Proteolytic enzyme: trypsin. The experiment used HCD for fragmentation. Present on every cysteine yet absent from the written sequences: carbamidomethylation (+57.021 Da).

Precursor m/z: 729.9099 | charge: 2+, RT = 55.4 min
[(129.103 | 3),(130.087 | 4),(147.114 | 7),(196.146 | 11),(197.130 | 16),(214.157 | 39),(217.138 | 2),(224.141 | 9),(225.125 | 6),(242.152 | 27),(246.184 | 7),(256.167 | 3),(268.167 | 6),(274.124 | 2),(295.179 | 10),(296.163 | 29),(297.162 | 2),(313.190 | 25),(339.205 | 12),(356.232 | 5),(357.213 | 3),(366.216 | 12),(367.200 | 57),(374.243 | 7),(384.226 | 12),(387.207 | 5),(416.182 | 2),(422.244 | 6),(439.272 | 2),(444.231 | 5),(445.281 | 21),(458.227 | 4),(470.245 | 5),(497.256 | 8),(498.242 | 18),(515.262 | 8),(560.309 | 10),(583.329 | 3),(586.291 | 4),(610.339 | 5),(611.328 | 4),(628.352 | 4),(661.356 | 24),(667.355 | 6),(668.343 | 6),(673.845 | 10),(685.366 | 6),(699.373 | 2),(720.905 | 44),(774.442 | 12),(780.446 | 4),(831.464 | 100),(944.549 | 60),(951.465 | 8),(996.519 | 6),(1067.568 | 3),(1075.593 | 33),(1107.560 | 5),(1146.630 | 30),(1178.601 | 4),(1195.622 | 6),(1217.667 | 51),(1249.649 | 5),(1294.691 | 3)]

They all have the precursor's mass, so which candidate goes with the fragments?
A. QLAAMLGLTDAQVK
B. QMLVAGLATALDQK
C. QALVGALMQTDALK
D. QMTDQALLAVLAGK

A
b and y ions that find a matching peak: 16 for A, 1 for B, 3 for C and 1 for D.

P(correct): 0.99
Ions assigned: y1-18 129.103; y1-17 130.087; y1 147.114; a2 214.157; b2-18 224.141; b2-17 225.125; b2 242.152; y2 246.184; LAA internal 256.167; AAM internal 274.124; b3-18 295.179; b3-17 296.163; b3 313.190; y3-18 356.232; y3-17 357.213; b4-18 366.216; b4-17 367.200; y3 374.243; b4 384.226; LAAM internal 387.207; TDAQ internal 416.182; y4 445.281; b5-18 497.256; b5-17 498.242; y5 560.309; b6-18 610.339; b6-17 611.328; b6 628.352; y6 661.356; b7-17 668.343; prec-18(2+) 720.905; y7 774.442; b8-18 780.446; y8 831.464; y9 944.549; b10-18 996.519; b11-18 1067.568; y10 1075.593; y11 1146.630; b12-18 1195.622; y12 1217.667; b13-18 1294.691